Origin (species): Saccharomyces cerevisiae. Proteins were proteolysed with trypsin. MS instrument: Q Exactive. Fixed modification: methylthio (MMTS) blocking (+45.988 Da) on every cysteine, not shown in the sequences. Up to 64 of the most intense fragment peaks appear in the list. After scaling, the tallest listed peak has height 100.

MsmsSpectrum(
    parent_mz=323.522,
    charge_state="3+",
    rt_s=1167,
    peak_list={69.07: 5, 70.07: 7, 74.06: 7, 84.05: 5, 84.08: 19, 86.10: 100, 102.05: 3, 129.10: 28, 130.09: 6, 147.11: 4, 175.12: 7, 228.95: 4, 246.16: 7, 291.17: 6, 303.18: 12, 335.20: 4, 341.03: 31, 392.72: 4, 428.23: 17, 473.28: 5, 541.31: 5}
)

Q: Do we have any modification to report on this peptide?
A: The answer is no.

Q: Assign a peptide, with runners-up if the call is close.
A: IADKIHGSK
Probability: 99%

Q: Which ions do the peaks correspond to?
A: y1 at 147.11, y1^2 at 74.06, y3 at 291.17, y4 at 428.23, y5 at 541.31, y6^2 at 335.20, y7^2 at 392.72, y1-H2O at 129.10, y1-NH3 at 130.09, imm. K-NH3 at 84.08, imm. L/I at 86.10

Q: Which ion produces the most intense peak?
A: The ion imm. L/I accounts for m/z 86.10: the immonium ion of leucine or isoleucine.

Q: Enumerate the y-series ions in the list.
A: y1, y3, y4, y5, y6 and y7.